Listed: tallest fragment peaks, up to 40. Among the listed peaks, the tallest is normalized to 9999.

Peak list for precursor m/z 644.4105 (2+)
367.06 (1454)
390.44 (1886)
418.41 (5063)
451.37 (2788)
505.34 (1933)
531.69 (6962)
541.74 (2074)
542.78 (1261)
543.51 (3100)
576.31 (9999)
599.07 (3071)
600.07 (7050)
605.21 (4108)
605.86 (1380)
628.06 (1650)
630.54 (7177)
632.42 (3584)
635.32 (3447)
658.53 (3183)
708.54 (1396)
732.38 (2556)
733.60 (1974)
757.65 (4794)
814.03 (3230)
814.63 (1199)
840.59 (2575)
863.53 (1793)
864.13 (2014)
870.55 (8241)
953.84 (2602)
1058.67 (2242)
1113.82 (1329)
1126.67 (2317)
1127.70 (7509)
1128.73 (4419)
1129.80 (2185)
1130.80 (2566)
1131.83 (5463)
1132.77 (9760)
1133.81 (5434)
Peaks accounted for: 658.53 (y5); 757.65 (y6); 870.55 (y7); 418.41 (b1); 531.69 (b2); 630.54 (b3); 840.59 (b5); 953.84 (b6); 1113.82 (b7); 390.44 (a1); 635.32 (p-18^2)
Top hit: (tmtpro)-LIVPLLC(cam)R (secure)
Calculated mass: 1286.8069 Da
Mass error: -0.4 ppm
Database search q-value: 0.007
Source protein: S1 RNA-binding domain-containing protein 1 (Srbd1, Q497V5)
Position in protein: 491-498
Protein's organism: Mus musculus
Order taken from the database: P4-L5

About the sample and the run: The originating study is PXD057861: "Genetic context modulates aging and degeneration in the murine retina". Source species: Mus musculus. Experimental condition: material: retina; mixed conditions: nine mouse strains at 4, 12 and 18 months, both sexes, plus pooled carrier channel. Proteins were cut into peptides with trypsin. Recorded with CID fragmentation (instrument: Orbitrap Eclipse). Fragments were measured at unit resolution, so match them within 0.5 m/z.